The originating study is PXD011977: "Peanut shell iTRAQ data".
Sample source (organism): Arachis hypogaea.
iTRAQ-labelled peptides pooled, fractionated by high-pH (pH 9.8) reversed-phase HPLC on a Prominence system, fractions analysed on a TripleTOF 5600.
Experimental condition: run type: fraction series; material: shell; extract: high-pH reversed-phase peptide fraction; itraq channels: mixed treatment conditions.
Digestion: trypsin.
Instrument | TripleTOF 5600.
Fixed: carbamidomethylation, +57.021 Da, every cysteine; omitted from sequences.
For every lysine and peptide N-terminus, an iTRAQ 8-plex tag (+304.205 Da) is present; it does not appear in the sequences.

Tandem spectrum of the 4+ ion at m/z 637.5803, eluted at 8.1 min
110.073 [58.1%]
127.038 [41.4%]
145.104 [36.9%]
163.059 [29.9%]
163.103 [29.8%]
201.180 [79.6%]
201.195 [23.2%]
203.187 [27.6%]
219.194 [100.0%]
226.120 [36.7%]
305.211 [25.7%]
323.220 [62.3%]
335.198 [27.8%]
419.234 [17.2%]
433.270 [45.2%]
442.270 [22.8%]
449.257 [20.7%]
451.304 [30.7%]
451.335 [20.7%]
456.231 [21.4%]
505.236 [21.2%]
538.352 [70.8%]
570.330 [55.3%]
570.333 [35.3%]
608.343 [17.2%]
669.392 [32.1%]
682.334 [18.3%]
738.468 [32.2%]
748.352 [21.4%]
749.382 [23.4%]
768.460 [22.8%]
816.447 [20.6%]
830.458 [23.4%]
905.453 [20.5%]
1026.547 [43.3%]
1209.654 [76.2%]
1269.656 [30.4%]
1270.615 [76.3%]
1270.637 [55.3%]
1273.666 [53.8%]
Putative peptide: QHVVEEEDPQENATVSK, 0.99
Modifications: only the fixed ones
Elemental formula: C94[13C]14H175N29[15N]2O39
Theoretical neutral mass: 2546.3074 Da
Intensity explained: 34%
From protein: U3 small nucleolar RNA-associated protein 13 C-terminal domain-containing protein (Ahy_B01g054797, A0A445AUB7)
Residues: 919-935
Protein's organism: Arachis hypogaea
Neutral mass: 2546.292 Da
Assignments:
110.073 [58.1%] (Imm-H)
127.038 [41.4%] (none)
145.104 [36.9%] (none)
163.059 [29.9%] (none)
163.103 [29.8%] (none)
201.180 [79.6%] (none)
201.195 [23.2%] (none)
203.187 [27.6%] (none)
219.194 [100.0%] (none)
226.120 [36.7%] (none)
305.211 [25.7%] (cleaved tag)
323.220 [62.3%] (none)
335.198 [27.8%] (b3 2+)
419.234 [17.2%] (none)
433.270 [45.2%] (b1)
442.270 [22.8%] (none)
449.257 [20.7%] (b5 2+)
451.304 [30.7%] (none)
451.335 [20.7%] (none)
456.231 [21.4%] (none)
505.236 [21.2%] (none)
538.352 [70.8%] (y2)
570.330 [55.3%] (b2)
570.333 [35.3%] (none)
608.343 [17.2%] (none)
669.392 [32.1%] (b3)
682.334 [18.3%] (none)
738.468 [32.2%] (y4)
748.352 [21.4%] (none)
749.382 [23.4%] (none)
768.460 [22.8%] (b4)
816.447 [20.6%] (none)
830.458 [23.4%] (none)
905.453 [20.5%] (none)
1026.547 [43.3%] (b6)
1209.654 [76.2%] (none)
1269.656 [30.4%] (none)
1270.615 [76.3%] (b8)
1270.637 [55.3%] (none)
1273.666 [53.8%] (none)